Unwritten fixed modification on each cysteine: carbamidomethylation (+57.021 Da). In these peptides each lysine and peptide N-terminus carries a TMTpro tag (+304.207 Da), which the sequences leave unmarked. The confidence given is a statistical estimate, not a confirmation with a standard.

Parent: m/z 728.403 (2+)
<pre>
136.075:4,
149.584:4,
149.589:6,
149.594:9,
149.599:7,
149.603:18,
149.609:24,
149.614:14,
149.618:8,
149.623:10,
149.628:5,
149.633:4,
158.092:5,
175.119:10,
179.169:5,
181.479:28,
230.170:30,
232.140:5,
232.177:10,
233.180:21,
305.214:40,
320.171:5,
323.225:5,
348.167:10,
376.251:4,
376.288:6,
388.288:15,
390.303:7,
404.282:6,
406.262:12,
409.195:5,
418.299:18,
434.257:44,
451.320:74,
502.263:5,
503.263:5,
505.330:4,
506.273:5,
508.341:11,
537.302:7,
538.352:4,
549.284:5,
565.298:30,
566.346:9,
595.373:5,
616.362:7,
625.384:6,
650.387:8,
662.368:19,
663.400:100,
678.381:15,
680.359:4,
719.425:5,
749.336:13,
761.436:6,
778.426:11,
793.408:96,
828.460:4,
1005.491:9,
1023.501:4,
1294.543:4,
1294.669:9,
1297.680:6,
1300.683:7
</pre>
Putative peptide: EMIDPDK, 45%; EMLDPDK, 45%; LMEDPDK, 5%
Precursor neutral mass: 1454.791 Da
Peaks accounted for, taking the likeliest candidate: y(1) (451.32), y(2) (566.35), y(3) (663.40), y(4) (778.43), b(1) (434.26), b(2) (565.30), b(3) (678.38), b(4) (793.41), b(6) (1005.49), y(6)-NH3^2 (503.26), a(1) (406.26), a(2) (537.30), a(3) (650.39), whole tag (305.21)

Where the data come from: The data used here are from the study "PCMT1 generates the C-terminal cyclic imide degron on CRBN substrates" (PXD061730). Organisms in this study: Homo sapiens and Mus musculus. Sample details: run type: fraction series; material: hippocampus; tmt channels: wild type and Crbn knockout mice (4 each); fraction: 14. Cleaved with trypsin. Instrument: Orbitrap Eclipse (fragmentation by HCD).